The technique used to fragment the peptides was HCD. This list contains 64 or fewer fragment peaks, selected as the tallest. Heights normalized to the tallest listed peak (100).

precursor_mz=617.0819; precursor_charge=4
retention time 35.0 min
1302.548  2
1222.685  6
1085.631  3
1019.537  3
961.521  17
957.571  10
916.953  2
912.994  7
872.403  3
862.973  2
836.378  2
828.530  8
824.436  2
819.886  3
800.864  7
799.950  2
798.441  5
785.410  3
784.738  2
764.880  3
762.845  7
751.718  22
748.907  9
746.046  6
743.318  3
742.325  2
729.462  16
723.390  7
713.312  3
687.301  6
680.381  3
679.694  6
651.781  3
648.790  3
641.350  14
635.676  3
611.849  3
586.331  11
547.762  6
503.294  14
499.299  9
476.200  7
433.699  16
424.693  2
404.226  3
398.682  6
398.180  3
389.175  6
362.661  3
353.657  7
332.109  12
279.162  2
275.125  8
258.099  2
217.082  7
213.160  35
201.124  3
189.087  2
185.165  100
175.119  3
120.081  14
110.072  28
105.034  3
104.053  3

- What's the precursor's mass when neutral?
  In daltons, 2464.298, from (m/z − 1.00728) × 4.

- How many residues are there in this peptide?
  It contains 21 residues.

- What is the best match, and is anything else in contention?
  LVTDDPTQVHHHQEVILVQTR
Est. probability: 99%

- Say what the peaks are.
  y1 (175.119) | y3 (404.226) | y4 (503.294) | y6 (729.462) | y7 (828.530) | y8 (957.571) | y9 (1085.631) | y10 (1222.685) | y10^2+ (611.849) | y11^2+ (680.381) | y12^2+ (748.907) | y13^2+ (798.441) | y15^2+ (912.994) | y16^2+ (961.521) | y16^3+ (641.350) | y17^3+ (679.694) | y19^3+ (751.718) | y20^3+ (784.738) | b2 (213.160) | b16-NH3^2+ (916.953) | a2 (185.165) | internal-TD-CO (189.087) | internal-VT (201.124) | internal-TD (217.082) | internal-HH (275.125) | internal-TDD (332.109) | immonium H (110.072)

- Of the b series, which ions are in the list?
  b2.

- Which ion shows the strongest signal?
  m/z 185.165 is assigned as a2, that is, the first 2 residues (LV), charge 1+, minus CO.

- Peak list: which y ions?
  y1, y3, y4, y6, y7, y8, y9, y10, y11, y12, y13, y15, y16, y17, y19 and y20.